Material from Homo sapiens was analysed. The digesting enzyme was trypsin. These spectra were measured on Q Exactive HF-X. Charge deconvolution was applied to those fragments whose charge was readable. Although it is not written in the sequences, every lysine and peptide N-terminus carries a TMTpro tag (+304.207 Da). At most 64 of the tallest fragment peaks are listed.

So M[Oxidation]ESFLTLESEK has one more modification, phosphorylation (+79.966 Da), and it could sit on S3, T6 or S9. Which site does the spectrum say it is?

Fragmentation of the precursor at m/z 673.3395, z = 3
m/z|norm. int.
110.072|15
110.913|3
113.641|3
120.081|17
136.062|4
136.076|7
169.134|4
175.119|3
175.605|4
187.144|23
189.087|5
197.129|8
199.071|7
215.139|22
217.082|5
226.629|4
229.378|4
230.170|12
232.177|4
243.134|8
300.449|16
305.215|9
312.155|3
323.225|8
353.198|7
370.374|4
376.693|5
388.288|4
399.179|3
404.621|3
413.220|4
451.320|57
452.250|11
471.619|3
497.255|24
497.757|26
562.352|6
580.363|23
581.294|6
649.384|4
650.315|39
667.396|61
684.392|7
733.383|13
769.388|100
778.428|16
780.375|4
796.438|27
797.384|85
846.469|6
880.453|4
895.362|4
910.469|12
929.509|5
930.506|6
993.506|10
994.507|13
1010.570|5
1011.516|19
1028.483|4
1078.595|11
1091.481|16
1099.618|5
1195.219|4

There is a fit between b4 at 895.362 and y6 at 1010.570 and S3, and none between b4 at 895.362 and y6 at 1010.570 and T6. S3 fits y3 at 667.396, y4 at 796.438 and y6 at 1010.570; the alternative, S9, fails to. The modification is on S3: M[Oxidation]ES[Phospho]FLTLESEK.

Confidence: 99%
Assignments: 797.38 (b4-H3PO4); 667.40 (y3); 451.32 (y1); 650.32 (b3-H3PO4); 796.44 (y4); 187.14 (internal-LT-CO); 580.36 (y2); 215.14 (internal-LT); 1011.52 (b6-H3PO4); 120.08 (imm. F); 1091.48 (b6-H2O); 778.43 (y4-H2O); 910.47 (b5-H3PO4); 452.25 (b1); 305.22 (cleaved tag); 197.13 (internal-LT-H2O); 243.13 (internal-LE); 199.07 (internal-ES-H2O); 562.35 (y2-H2O); 581.29 (b2); 217.08 (internal-ES); 1010.57 (y6); 189.09 (internal-ES-CO); 649.38 (y3-H2O); 895.36 (b4)